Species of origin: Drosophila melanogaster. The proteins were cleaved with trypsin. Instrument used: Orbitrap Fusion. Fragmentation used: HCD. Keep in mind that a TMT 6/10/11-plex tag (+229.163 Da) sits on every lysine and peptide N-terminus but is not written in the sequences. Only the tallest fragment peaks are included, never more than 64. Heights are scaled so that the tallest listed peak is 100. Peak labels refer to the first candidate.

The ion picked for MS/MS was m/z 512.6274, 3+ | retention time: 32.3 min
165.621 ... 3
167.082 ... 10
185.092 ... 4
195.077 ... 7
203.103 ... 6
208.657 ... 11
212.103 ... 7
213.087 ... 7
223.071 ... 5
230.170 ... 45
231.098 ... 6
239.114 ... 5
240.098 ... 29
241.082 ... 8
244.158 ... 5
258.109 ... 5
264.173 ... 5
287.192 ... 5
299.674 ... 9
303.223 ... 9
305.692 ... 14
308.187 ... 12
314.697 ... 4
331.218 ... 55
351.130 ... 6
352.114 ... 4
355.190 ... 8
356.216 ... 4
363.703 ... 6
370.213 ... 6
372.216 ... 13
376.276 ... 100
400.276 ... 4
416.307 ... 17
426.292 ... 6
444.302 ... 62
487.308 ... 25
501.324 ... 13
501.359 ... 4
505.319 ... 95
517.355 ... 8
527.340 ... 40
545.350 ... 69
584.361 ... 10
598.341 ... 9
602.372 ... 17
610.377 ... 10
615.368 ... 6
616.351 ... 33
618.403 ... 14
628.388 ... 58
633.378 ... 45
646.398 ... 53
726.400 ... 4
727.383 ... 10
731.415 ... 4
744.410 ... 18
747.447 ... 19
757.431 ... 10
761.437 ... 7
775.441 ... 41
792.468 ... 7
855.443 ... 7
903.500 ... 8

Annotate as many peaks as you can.
int. TT-H2O 185.092, int. TT 203.103, int. TE-H2O 213.087, intact tag 230.170, int. TE 231.098, int. EQ-H2O 240.098, y2-H2O^2 244.158, int. EQ 258.109, a1 303.223, y3-H2O^2 308.187, b1 331.218, y4-H2O^2 372.216, y1 376.276, a2 416.307, b2-H2O 426.292, b2 444.302, y2-H2O 487.308, y2 505.319, a3 517.355, b3-H2O 527.340, b3 545.350, y3-H2O 615.368, y3-NH3 616.351, a4 618.403, b4-H2O 628.388, y3 633.378, b4 646.398, y4-NH3 744.410, a5 747.447, b5-H2O 757.431, y4 761.437, b5 775.441, b6 903.500

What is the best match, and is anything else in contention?
TITTEQQEK
Conf.: 99%
Lower-ranked matches: nothing close

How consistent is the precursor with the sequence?
The expected m/z is 512.6276, making the error -0.3 ppm.

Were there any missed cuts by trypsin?
No site was missed.

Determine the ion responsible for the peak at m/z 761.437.
The peak at m/z 761.437 belongs to y4, i.e. the last 4 residues (QQEK), charge 1+.